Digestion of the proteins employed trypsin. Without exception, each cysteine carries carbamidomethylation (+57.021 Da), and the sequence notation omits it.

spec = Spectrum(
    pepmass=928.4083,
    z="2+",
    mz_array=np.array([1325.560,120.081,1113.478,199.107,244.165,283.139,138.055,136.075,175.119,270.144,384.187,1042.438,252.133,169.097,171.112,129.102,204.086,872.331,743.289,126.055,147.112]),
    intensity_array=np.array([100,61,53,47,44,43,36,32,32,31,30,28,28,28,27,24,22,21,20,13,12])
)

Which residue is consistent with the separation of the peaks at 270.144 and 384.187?
The spacing comes out at 114.043. That corresponds to asparagine (N), residue mass 114.043.

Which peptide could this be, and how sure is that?
TPANFPDAGLEMNYCR
Posterior probability: 99%
Close rivals: none

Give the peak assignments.
120.081 → immonium F
136.075 → immonium Y
169.097 → internal PA
171.112 → a2
175.119 → y1
199.107 → b2
252.133 → b3-18
270.144 → b3
283.139 → internal PAN
384.187 → b4
743.289 → y5
872.331 → y6
1042.438 → y8
1113.478 → y9
1325.560 → y11